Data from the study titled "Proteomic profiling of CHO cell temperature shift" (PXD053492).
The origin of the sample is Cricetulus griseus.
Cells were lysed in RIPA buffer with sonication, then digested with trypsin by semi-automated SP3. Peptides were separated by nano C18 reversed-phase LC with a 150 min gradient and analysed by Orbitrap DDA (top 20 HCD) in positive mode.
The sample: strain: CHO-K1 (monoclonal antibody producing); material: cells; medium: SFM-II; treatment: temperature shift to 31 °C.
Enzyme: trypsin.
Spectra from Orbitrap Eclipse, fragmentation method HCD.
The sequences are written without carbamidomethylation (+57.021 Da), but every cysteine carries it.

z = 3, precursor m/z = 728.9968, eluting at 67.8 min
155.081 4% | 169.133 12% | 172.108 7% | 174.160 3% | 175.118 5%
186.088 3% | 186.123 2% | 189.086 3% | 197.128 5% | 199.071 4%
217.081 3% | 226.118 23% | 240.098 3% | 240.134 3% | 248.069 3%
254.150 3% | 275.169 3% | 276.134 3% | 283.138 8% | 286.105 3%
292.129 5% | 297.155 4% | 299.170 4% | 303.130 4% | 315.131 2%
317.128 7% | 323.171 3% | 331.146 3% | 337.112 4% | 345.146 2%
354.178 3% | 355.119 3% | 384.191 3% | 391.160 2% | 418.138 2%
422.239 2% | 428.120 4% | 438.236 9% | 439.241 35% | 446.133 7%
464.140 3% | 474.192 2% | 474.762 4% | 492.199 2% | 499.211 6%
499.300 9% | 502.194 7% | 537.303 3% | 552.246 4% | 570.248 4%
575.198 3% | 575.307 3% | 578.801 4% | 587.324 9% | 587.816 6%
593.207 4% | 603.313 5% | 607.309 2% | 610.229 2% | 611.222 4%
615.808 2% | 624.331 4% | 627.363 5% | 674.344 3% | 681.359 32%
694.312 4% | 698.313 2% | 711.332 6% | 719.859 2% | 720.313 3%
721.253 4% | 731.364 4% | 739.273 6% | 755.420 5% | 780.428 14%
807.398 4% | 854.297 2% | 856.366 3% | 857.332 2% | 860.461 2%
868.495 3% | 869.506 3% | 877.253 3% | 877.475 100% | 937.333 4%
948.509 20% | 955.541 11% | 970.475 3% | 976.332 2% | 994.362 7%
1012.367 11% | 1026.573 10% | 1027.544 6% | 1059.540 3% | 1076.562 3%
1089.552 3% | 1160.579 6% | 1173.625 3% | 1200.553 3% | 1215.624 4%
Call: ESSCFQDTGPQAPVGSVYQK
Confidence: 99%
Chemical formula: C93H141N25O34S
Share of listed intensity explained: 65%
Backbone bonds with an ion: 15 of 19
Observed mass: 2183.969 Da
Residues the ladder does not order: E1-S2, S3-C4, T8-G9, Q19-K20
Fragment annotation: y2+ at 275.169 | y3+ at 438.236 | y4+ at 537.303 | y5+ at 624.331 | y6+ at 681.359 | y7+ at 780.428 | y8+ at 877.475 | y8++ at 439.241 | y9+ at 948.509 | y9++ at 474.762 | y10+ at 1076.562 | y11+ at 1173.625 | y11++ at 587.324 | b2+ at 217.081 | b4+ at 464.140 | b5+ at 611.222 | b6+ at 739.273 | b7+ at 854.297 | b9+ at 1012.367 | y5-NH3+ at 607.309 | y8-NH3+ at 860.461 | y10-NH3+ at 1059.540 | y11-NH3++ at 578.801 | b2-H2O+ at 199.071 | b3-H2O+ at 286.105 | b4-H2O+ at 446.133 | b5-H2O+ at 593.207 | b6-H2O+ at 721.253 | b8-H2O+ at 937.333 | b9-H2O+ at 994.362 | a2+ at 189.086 | internal GP at 155.081 | internal PV-CO at 169.133 | internal PV at 197.128 | internal PQ at 226.118 | internal SC at 248.069 | internal PVG at 254.150 | internal FQ at 276.134 | internal GPQ at 283.138 | internal YQ at 292.129 | internal PQA at 297.155 | internal GPQA at 354.178 | internal FQD at 391.160 | internal PVGSVY at 603.313